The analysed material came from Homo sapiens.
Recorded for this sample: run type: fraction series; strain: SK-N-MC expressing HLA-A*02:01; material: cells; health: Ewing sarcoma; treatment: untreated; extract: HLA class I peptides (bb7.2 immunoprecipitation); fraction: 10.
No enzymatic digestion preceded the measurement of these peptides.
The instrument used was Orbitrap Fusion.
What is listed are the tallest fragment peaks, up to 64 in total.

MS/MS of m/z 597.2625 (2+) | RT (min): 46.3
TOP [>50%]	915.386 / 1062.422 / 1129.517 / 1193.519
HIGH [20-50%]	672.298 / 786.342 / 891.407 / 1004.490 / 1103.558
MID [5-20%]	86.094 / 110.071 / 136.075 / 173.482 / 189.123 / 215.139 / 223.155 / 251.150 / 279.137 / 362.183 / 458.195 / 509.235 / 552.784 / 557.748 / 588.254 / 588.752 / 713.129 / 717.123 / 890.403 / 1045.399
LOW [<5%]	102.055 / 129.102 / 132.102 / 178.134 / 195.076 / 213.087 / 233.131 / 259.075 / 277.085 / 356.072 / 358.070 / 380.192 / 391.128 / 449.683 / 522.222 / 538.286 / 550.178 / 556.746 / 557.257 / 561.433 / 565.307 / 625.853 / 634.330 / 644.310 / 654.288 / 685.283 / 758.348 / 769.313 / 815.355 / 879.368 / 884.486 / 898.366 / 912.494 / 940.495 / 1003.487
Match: HLEEYNEM[+15.9949]L [secure]
Mods: oxidation on M8
Theoretical neutral mass: 1192.5070 Da
Precursor error: +2.9 ppm
Matched intensity: 65%
Bonds covered: 7 of 8
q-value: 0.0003
Species: Homo sapiens
Residues whose order the peaks leave open: H1-L2
Labelled peaks:
mz,ion
86.09,immonium L/I
102.06,immonium E
110.07,immonium H
132.10,y1
136.08,immonium Y
215.14,y2-CH4SO
223.16,a2
251.15,b2
259.08,internal EM[+15.9949]-H2O
277.09,internal EM[+15.9949]
279.14,y2
362.18,b3-H2O
380.19,b3
391.13,internal NEM[+15.9949]
449.68,b7-NH3(2+)
458.20,b7(2+)
509.24,b4
522.22,y4
588.25,prec-H2O(2+)
588.75,prec-NH3(2+)
654.29,b5-H2O
672.30,b5
685.28,y5
758.35,a6
769.31,b6-NH3
786.34,b6
879.37,y7-CH4SO
898.37,b7-NH3
915.39,b7
1045.40,b8-NH3
1062.42,b8
1193.52,prec